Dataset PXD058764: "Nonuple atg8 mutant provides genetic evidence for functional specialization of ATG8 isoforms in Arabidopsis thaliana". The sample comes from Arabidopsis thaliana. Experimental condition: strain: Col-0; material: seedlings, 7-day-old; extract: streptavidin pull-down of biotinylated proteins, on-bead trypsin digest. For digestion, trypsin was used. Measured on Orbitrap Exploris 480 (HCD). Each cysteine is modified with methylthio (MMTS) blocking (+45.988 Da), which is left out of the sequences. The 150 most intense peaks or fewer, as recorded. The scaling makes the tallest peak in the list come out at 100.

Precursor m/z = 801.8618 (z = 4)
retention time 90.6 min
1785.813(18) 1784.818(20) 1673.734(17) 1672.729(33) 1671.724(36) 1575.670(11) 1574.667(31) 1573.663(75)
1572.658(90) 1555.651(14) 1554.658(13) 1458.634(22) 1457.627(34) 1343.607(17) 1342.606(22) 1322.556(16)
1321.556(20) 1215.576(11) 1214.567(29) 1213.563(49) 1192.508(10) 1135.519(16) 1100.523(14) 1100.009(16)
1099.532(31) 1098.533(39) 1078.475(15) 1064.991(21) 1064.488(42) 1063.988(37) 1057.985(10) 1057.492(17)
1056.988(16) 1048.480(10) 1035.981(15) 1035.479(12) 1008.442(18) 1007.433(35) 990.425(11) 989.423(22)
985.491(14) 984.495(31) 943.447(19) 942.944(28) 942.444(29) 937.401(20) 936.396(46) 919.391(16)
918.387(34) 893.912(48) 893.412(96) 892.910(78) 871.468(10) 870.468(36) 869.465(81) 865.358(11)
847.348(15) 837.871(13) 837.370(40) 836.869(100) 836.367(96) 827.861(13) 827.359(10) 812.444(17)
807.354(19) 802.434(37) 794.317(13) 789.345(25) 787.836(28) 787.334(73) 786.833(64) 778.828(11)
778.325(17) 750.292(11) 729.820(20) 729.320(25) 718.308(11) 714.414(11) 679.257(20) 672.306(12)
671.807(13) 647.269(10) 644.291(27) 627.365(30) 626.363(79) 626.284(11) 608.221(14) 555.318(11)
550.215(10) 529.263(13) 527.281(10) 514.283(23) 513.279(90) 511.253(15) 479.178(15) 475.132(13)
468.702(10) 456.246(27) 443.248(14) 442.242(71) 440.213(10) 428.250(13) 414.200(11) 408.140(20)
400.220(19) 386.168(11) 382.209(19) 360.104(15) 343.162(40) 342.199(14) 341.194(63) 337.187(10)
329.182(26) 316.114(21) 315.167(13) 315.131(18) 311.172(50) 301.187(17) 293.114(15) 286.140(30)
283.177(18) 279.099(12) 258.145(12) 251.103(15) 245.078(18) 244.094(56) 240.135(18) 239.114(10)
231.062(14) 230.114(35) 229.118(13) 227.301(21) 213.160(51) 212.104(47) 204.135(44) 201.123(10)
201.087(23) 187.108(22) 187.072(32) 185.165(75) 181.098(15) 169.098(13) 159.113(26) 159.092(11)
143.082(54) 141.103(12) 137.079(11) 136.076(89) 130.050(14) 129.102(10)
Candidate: AASVAEDYEAAGGEVLVDDEDNDGWLATHGK 0.99
PTMs: none | Molecular formula: C136H202N36O54 | Monoisotopic mass: 3203.4167 Da | Precursor mass error: +0.4 ppm | Explained intensity: 87% | Bond coverage: 28 of 30 | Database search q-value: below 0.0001
What each peak is: y_2 (204.135), y_3 (341.194), y_4 (442.242), y_5 (513.279), y_6 (626.363), y_7 (812.444), y_8 (869.465), y_9 (984.495), y_10 (1098.533), y_11 (1213.563), y_12 (1342.606), y_12++ (671.807), y_13 (1457.627), y_13++ (729.320), y_14 (1572.658), y_14++ (786.833), y_15 (1671.724), y_15++ (836.367), y_16 (1784.818), y_16++ (892.910), y_17++ (942.444), y_19++ (1035.479), y_20++ (1063.988), b_2 (143.082), b_3 (230.114), b_4 (329.182), b_5 (400.220), b_6 (529.263), b_7 (644.291), b_8 (807.354), b_9 (936.396), b_10 (1007.433), b_11 (1078.475), b_13 (1192.508), b_14 (1321.556), y_1-H2O (129.102), y_2-NH3 (187.108), y_14-H2O (1554.658), y_14-NH3++ (778.325), y_15-H2O++ (827.359), y_15-NH3++ (827.861), b_3-H2O (212.104), b_4-H2O (311.172), b_5-H2O (382.209), b_6-H2O (511.253), b_7-H2O (626.284), b_8-H2O (789.345), b_9-H2O (918.387), b_10-H2O (989.423), a_4 (301.187), internal VL-CO (185.165), internal GE (187.072), internal AE (201.087), internal EV-CO (201.123), internal VL (213.160), internal EV (229.118), internal DD (231.062), internal TH (239.114), internal ASV-H2O (240.135), internal GGE (244.094), internal ED (245.078), internal DY-CO (251.103), internal ASV (258.145), internal DY (279.099), internal GEV (286.140), internal YE (293.114), internal AGGE (315.131), internal AED (316.114), internal GGEV (343.162), internal DDE (360.104), internal EDY (408.140), internal DDED (475.132), internal AEDY (479.178), imm Y (136.076), imm W (159.092), imm Y iso1 (137.079), y_3 iso1 (342.199), y_4 iso1 (443.248), y_5 iso1 (514.283), y_6 iso1 (627.365), y_12++ iso1 (672.306), y_13++ iso1 (729.820), y_14-NH3++ iso1 (778.828), y_14++ iso1 (787.334), y_14++ iso2 (787.836), y_15++ iso1 (836.869), y_15++ iso2 (837.370), y_15++ iso3 (837.871), y_8 iso1 (870.468), y_8 iso2 (871.468), y_16++ iso1 (893.412), y_16++ iso2 (893.912), b_9-H2O iso1 (919.391), b_9 iso1 (937.401), y_17++ iso1 (942.944), y_17++ iso2 (943.447), y_9 iso1 (985.491), b_10-H2O iso1 (990.425), b_10 iso1 (1008.442), y_19++ iso1 (1035.981), y_20++ iso1 (1064.488), y_20++ iso2 (1064.991), y_10 iso1 (1099.532), y_11 iso1 (1214.567), y_11 iso2 (1215.576), b_14 iso1 (1322.556), y_12 iso1 (1343.607), y_13 iso1 (1458.634), y_14-H2O iso1 (1555.651), y_14 iso1 (1573.663), y_14 iso2 (1574.667), y_14 iso3 (1575.670), y_15 iso1 (1672.729), y_15 iso2 (1673.734), y_16 iso1 (1785.813)